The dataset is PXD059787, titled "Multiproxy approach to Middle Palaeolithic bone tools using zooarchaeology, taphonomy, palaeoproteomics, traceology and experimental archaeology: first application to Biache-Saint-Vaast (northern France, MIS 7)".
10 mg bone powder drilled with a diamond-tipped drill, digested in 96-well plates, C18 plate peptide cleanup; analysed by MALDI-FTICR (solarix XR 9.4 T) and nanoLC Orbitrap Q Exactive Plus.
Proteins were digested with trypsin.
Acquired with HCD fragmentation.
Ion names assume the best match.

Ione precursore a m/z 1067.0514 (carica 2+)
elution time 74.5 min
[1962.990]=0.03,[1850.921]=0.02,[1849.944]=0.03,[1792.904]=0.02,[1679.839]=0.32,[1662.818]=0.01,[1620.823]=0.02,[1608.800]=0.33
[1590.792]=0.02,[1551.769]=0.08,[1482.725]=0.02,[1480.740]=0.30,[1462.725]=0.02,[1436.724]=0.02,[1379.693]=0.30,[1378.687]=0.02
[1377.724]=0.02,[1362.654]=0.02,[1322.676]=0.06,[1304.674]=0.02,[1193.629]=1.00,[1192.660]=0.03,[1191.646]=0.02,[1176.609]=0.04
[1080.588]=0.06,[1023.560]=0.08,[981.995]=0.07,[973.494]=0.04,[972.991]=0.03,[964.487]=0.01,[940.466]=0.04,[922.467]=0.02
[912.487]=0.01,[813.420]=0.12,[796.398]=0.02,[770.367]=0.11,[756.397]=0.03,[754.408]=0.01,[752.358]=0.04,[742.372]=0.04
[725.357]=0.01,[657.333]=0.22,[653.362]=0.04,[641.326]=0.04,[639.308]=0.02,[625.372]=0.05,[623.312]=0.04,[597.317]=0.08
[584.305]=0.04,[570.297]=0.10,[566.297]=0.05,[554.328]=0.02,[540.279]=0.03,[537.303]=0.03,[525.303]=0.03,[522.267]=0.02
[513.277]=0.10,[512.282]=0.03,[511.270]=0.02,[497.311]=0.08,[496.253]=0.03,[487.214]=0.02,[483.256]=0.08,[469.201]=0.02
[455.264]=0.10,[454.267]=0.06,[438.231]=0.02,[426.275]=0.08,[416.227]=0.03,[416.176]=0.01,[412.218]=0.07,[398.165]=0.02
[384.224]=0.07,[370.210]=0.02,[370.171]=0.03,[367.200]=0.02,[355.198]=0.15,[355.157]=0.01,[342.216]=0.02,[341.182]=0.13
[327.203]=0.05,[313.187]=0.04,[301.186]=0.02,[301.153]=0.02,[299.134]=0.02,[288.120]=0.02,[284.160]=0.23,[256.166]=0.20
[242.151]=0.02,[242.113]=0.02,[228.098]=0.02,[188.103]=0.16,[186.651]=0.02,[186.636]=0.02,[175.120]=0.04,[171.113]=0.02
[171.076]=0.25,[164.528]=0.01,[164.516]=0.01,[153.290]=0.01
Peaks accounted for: 175.120: y1 +R, 416.227: y4 +P(ox)GA, 513.277: y5 +P, 570.297: y6 +G, 657.333: y7 +S, 756.397: y8 +V, 813.420: y9 +G, 1023.560: y11 +PL, 1080.588: y12 +G, 1193.629: y13 +P(ox), 597.317: y13^2, 1322.676: y14 +E, 1379.693: y15 +G, 1480.740: y16 +T, 1551.769: y17 +A, 1608.800: y18 +G, 1679.839: y19 +A, 1792.904: y20 +I, 1849.944: y21 +G, 1962.990: y22 +P(ox), 981.995: y22^2, 171.113: b2 +GL, 284.160: b3 +P(ox), 341.182: b4 +G, 454.267: b5 +I, 525.303: b6 +A, 653.362: b8 +GA, 754.408: b9 +T, 940.466: b11 +GE, 1620.823: b19, 496.253: y5-17, 796.398: y9-17, 1176.609: y13-17, 1304.674: y14-18, 1362.654: y15-17, 1462.725: y16-18, 1590.792: y18-18, 1662.818: y19-17, 972.991: y22-18^2, 973.494: y22-17^2, 922.467: b11-18, 256.166: a3, 313.187: a4, 426.275: a5, 497.311: a6, 625.372: a8, 171.076: internal P(ox)G, 242.113: internal SGP, 242.151: internal GIA, 288.120: internal TGE, 301.153: internal AGAT, 355.198: internal P(ox)GIA, 412.218: internal P(ox)GIAG, 483.256: internal P(ox)GIAGA, 537.303: internal P(ox)GPLGV
Top hit: GLP(ox)GIAGATGEP(ox)GPLGVSGPP(ox)GAR 75%
Observed mass: 2132.088 Da